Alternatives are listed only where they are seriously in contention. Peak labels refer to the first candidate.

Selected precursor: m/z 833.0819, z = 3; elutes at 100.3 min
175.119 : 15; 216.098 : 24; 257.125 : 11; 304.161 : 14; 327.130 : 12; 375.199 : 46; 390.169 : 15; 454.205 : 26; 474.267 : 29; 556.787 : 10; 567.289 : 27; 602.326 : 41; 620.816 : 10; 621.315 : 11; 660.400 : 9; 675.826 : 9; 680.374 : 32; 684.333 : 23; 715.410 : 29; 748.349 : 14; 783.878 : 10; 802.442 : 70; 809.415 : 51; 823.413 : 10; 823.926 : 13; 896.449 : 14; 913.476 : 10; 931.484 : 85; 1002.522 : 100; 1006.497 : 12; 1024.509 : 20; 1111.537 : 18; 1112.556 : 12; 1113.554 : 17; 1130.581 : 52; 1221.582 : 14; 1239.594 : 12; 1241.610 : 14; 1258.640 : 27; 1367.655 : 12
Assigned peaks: 175.12 -> y1+, 216.10 -> internal-SQ, 257.13 -> internal-QQ, 304.16 -> y2+, 375.20 -> y3+, 454.21 -> b4+, 474.27 -> y4+, 556.79 -> y10-H2O++, 567.29 -> b5+, 602.33 -> y5+, 620.82 -> y11-H2O++, 621.32 -> y11-NH3++, 680.37 -> b6+, 684.33 -> b12++, 715.41 -> y6+, 783.88 -> b14++, 802.44 -> y7+, 809.42 -> b7+, 896.45 -> b8+, 913.48 -> y8-H2O+, 931.48 -> y8+, 1002.52 -> y9+, 1006.50 -> b9-H2O+, 1024.51 -> b9+, 1111.54 -> b10+, 1113.55 -> y10-NH3+, 1130.58 -> y10+, 1221.58 -> b11-H2O+, 1239.59 -> b11+, 1241.61 -> y11-NH3+, 1258.64 -> y11+, 1367.66 -> b12+
Sequences that fit: {"TSHQLLESQSQQQAESLQVAER": 0.99}
Intensity explained: 90%

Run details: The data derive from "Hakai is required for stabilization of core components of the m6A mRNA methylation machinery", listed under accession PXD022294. The specimen is from Drosophila melanogaster. Conditions of this sample: strain: S2R+; material: cells; genotype: control knockdown (lacZ dsRNA). Digestion of the proteins employed trypsin. Peptides were fragmented with HCD and the spectra were recorded on Q Exactive Plus.